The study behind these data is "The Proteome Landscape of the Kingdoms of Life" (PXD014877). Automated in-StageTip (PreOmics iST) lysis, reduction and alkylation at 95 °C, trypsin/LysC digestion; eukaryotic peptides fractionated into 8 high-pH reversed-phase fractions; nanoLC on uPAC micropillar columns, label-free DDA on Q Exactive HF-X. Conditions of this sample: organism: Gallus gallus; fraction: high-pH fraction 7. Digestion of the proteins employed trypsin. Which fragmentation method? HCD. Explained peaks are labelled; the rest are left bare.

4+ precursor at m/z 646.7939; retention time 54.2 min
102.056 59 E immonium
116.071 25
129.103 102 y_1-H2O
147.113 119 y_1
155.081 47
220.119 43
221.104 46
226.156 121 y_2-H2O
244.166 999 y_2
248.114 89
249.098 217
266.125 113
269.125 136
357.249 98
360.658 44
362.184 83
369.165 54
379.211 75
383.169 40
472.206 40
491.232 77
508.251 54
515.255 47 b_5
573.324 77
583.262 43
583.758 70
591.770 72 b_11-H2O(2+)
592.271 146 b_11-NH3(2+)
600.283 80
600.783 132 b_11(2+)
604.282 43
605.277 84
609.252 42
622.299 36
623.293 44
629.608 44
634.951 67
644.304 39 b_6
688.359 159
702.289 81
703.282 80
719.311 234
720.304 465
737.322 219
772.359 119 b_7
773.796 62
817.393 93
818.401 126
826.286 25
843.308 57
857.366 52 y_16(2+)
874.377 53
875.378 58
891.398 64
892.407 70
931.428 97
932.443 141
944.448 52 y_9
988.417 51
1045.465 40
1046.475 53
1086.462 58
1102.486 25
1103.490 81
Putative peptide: RATGEEQVAEESESHPSEGMAQPK
ID confidence: fairly confident, 90%
Modified residues: none | Formula: C104H166N32O43S | Precursor error: -1.6 ppm | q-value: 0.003 | Protein's organism: Gallus gallus | Stretches of unproven order: R1-E5, A9-E11, S12-H15, P16-Q22
Probable co-eluting peptide: QHLENDPGNNEDTDIPK [z=3] - b_2 = 266.125, y_3 = 357.249, b_3 = 379.211, b_4 = 508.251, y_5 = 573.324, b_5 = 622.299, b_6 = 737.322, y_7 = 817.393, b_8 = 891.398